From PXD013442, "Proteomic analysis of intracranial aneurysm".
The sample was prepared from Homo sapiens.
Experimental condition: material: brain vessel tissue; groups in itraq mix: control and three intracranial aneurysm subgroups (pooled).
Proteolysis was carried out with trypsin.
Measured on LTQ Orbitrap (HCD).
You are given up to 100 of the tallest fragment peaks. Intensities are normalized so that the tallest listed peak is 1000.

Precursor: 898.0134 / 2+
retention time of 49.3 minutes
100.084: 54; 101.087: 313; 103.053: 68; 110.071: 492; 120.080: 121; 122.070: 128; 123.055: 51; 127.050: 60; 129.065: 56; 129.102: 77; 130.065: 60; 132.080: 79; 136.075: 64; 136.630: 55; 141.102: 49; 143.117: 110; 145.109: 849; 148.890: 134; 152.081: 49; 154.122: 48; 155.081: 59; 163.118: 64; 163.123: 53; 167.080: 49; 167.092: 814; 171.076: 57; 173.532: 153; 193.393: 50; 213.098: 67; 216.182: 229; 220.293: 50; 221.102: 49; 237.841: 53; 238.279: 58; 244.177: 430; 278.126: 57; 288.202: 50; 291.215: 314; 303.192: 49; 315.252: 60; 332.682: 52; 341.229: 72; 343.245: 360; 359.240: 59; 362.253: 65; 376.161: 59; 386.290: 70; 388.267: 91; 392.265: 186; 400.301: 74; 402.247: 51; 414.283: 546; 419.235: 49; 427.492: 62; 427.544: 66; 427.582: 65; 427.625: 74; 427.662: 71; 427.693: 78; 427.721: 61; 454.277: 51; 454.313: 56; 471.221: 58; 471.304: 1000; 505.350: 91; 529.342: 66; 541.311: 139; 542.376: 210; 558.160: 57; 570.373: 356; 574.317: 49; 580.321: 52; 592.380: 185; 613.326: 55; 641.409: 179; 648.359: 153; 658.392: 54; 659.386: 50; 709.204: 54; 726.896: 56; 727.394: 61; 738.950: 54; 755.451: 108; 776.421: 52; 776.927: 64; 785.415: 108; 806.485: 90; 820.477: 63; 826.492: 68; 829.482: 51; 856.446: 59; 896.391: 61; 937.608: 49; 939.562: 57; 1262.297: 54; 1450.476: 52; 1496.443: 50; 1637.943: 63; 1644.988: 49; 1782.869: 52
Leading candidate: (itraq4)-VVAGVANALAHK(itraq4)YH(cam) - medium, 70%
Precursor neutral mass: 1794.012 Da
Fragment ions:
471.304	b4
145.109	tag ion
414.283	b3
110.071	imm. H
244.177	b1
343.245	b2
570.373	b5
216.182	a1
542.376	a5
641.409	b6
648.359	y3
755.451	b7
785.415	y4
386.290	a3
826.492	b8
213.098	y1
776.927	y13 2+ 13C
136.075	imm. Y
727.394	y12 2+ 13C
315.252	a2
856.446	y5
376.161	y2
939.562	b9
726.896	y12 2+
613.326	y9 2+
776.421	y13 2+